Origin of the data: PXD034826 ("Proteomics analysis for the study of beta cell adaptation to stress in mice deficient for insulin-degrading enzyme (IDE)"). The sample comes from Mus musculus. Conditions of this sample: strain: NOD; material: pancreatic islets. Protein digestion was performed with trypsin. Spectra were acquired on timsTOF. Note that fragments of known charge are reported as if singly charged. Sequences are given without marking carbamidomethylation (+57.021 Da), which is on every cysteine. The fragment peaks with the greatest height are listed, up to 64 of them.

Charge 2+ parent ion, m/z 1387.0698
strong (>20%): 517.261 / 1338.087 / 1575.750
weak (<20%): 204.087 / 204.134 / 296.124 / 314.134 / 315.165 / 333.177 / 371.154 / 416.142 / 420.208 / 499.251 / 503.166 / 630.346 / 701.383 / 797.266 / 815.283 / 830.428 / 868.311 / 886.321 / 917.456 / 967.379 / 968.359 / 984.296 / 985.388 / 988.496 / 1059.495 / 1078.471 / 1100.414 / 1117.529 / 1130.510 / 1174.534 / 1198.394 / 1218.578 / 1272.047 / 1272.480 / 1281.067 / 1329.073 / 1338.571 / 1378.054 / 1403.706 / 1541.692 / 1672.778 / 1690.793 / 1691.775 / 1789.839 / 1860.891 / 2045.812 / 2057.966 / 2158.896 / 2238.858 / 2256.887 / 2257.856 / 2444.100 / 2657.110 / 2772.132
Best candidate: DDGQSDS[Phospho]QAVDGDGKTEASEALPSEGK
P(correct): 0.95
Modified residues: phosphorylation on S7
Error: +0.1 ppm
Matched intensity: 80%
Cleavages seen: 20 of 26
Source protein: Chromogranin-A (Chga, P26339)
Residues: 276-302
Protein's organism: Mus musculus
Neutral mass: 2772.125 Da
Order not fixed by the main ion series: G3-Q4, S7-Q8, G12-D13, G14-K15, G26-K27
Fragment assignments: {"204.134": "y(2)", "296.124": "int. PSE-H2O", "314.134": "int. PSE", "315.165": "y(3)-H2O", "333.177": "y(3)", "371.154": "int. PSEG", "416.142": "b(4)", "420.208": "y(4)", "499.251": "y(5)-H2O", "503.166": "b(5)", "517.261": "y(5)", "630.346": "y(6)", "701.383": "y(7)", "815.283": "b(8)-H3PO4", "830.428": "y(8)", "886.321": "b(9)-H3PO4", "917.456": "y(9)", "984.296": "b(9)", "985.388": "b(10)-H3PO4", "988.496": "y(10)", "1078.471": "y(21)++", "1100.414": "b(11)-H3PO4", "1117.529": "y(11)", "1130.510": "y(23)-H3PO4++", "1198.394": "b(11)", "1218.578": "y(12)", "1272.047": "y(25)++", "1272.480": "b(13)-H3PO4", "1338.087": "precursor-H3PO4++", "1378.054": "precursor-H2O++", "1403.706": "y(14)", "1575.750": "y(16)", "1672.778": "y(17)-H2O", "1690.793": "y(17)", "1789.839": "y(18)", "1860.891": "y(19)", "2045.812": "b(21)-H3PO4", "2057.966": "y(21)-H3PO4", "2158.896": "b(22)-H3PO4", "2238.858": "b(22)-H2O", "2256.887": "b(22)"}